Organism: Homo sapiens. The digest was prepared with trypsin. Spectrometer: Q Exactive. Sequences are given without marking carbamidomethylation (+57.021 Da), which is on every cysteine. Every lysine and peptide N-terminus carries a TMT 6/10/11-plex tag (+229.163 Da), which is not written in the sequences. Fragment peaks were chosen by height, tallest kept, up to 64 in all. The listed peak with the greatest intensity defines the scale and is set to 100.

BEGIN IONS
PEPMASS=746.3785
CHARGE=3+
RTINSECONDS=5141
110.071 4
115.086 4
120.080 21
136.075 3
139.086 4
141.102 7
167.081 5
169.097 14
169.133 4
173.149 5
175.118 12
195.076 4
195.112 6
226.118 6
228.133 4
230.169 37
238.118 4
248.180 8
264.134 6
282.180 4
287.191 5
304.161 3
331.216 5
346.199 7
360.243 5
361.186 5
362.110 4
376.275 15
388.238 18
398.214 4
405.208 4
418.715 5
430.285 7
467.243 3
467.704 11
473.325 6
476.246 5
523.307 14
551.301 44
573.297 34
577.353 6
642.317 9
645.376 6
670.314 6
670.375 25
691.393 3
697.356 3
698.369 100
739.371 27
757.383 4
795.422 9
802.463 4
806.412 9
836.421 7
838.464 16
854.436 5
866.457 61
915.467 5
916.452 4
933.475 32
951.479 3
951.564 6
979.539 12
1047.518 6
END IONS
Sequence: GTYFPAILNPPPS[Phospho]PATER 99%
Modified residues: phosphorylation on S13
Elemental formula: C97[13C]4H155N23[15N]O31P
Explained intensity: 77%
Cleavages seen: 13 of 17
From protein: Low-density lipoprotein receptor-related protein 6 (LRP6, O75581)
Protein positions: 1478-1495
Taxon: Homo sapiens
Neutral mass: 2236.114 Da
What each peak is: imm F (120.080) | imm Y (136.075) | int PA-CO (141.102) | int PA (169.097) | y1 (175.118) | int PP (195.112) | int LN (228.133) | cleaved tag (230.169) | int PAI (282.180) | b1 (287.191) | y2 (304.161) | a2 (360.243) | int PPS[Phospho] (362.110) | b2 (388.238) | y3 (405.208) | y8-H3PO4^2 (418.715) | y9-H3PO4^2 (467.243) | y8^2 (467.704) | y4 (476.246) | a3 (523.307) | b3 (551.301) | y5 (573.297) | y6-H3PO4 (642.317) | a4 (670.375) | b4 (698.369) | y7-H3PO4 (739.371) | b5 (795.422) | y8-H3PO4 (836.421) | a6 (838.464) | b6 (866.457) | y9-H3PO4 (933.475) | b7 (979.539) | y10-H3PO4 (1047.518)